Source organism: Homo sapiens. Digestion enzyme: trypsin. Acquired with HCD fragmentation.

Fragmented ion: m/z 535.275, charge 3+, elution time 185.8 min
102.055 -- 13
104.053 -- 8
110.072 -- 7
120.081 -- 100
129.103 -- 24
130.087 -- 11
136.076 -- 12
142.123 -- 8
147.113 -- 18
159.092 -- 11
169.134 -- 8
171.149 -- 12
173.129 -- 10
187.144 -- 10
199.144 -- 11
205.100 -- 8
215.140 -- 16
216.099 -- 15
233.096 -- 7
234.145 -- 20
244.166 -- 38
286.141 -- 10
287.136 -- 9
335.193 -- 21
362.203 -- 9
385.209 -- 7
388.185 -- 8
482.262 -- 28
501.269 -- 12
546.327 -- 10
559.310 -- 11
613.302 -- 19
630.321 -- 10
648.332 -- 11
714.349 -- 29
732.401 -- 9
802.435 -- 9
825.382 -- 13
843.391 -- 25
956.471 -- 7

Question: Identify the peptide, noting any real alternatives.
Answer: LTSQAFIETMFTSK - almost certain

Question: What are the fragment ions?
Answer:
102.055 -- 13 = imm. E
104.053 -- 8 = imm. M
110.072 -- 7 = unassigned
120.081 -- 100 = imm. F
129.103 -- 24 = y1-H2O
130.087 -- 11 = y1-NH3
136.076 -- 12 = unassigned
142.123 -- 8 = unassigned
147.113 -- 18 = y1
159.092 -- 11 = y3-H2O^2+
169.134 -- 8 = unassigned
171.149 -- 12 = unassigned
173.129 -- 10 = unassigned
187.144 -- 10 = a2
199.144 -- 11 = unassigned
205.100 -- 8 = internal TM-CO
215.140 -- 16 = b2
216.099 -- 15 = internal SQ
233.096 -- 7 = internal TM
234.145 -- 20 = y2
244.166 -- 38 = unassigned
286.141 -- 10 = unassigned
287.136 -- 9 = internal SQA
335.193 -- 21 = y3
362.203 -- 9 = unassigned
385.209 -- 7 = unassigned
388.185 -- 8 = internal TSQA
482.262 -- 28 = y4
501.269 -- 12 = b5
546.327 -- 10 = unassigned
559.310 -- 11 = unassigned
613.302 -- 19 = y5
630.321 -- 10 = b6-H2O
648.332 -- 11 = b6
714.349 -- 29 = y6
732.401 -- 9 = unassigned
802.435 -- 9 = unassigned
825.382 -- 13 = y7-H2O
843.391 -- 25 = y7
956.471 -- 7 = y8

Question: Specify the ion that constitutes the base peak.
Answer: That peak, m/z 120.081, is imm. F: the immonium ion of phenylalanine.

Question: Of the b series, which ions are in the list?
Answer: b2, b5 and b6.

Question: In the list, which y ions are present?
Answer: y1, y2, y3, y4, y5, y6, y7 and y8.